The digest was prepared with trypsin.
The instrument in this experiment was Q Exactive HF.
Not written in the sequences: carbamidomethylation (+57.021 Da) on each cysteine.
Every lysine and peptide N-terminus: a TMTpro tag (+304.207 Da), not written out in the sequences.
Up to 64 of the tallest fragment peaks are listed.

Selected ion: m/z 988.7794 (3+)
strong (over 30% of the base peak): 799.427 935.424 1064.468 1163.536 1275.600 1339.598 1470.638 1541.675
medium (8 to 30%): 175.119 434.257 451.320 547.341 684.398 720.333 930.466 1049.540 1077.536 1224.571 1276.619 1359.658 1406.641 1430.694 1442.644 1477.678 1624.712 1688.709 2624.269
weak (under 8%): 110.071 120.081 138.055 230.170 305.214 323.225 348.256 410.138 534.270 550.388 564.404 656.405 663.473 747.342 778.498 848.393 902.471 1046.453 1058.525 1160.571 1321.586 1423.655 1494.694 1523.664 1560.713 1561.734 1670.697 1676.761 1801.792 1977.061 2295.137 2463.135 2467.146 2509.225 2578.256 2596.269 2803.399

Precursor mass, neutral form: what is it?
2963.316 Da, obtained as 3 × (m/z − 1.00728).

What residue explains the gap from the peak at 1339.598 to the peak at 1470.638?
Observed 131.040, residue mass 131.040, matched to methionine (M).

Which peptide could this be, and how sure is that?
ELHDMFM(ox)DMAM(ox)LVESQGEMIDR
Estimated confidence: confident

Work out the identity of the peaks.
mz,ion
175.119,y1 +R
534.270,y4 +MID
720.333,y6 +GE
848.393,y7 +Q
935.424,y8 +S
1064.468,y9 +E
1163.536,y10 +V
1276.619,y11 +L
1423.655,y12 +M(ox)
1494.694,y13 +A
434.257,b1 +E
547.341,b2 +L
684.398,b3 +H
799.427,b4 +D
930.466,b5 +M
1077.536,b6 +F
1224.571,b7 +M(ox)
1339.598,b8 +D
1470.638,b9 +M
1541.675,b10 +A
1688.709,b11 +M(ox)
1801.792,b12 +L
1046.453,y9-H2O
1359.658,y12-CH4SO
1406.641,y12-NH3
1430.694,y13-CH4SO
1477.678,y13-NH3
1561.734,y14-CH4SO
1676.761,y15-CH4SO
1160.571,b7-CH4SO
1275.600,b8-CH4SO
1321.586,b8-H2O
1523.664,b10-H2O
1624.712,b11-CH4SO
1670.697,b11-H2O
656.405,a3
902.471,a5
1049.540,a6
1442.644,a9
410.138,int. FM(ox)D
110.071,immonium H
120.081,immonium F
305.214,tag ion

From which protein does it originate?
Syntaxin-1A (Stx1a, P32851), residues 211 to 232.

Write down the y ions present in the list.
y1, y4, y6, y7, y8, y9, y10, y11, y12 and y13.

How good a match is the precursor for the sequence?
Error -0.1 ppm vs. calculated m/z 988.7795.

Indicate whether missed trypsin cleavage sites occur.
No, none.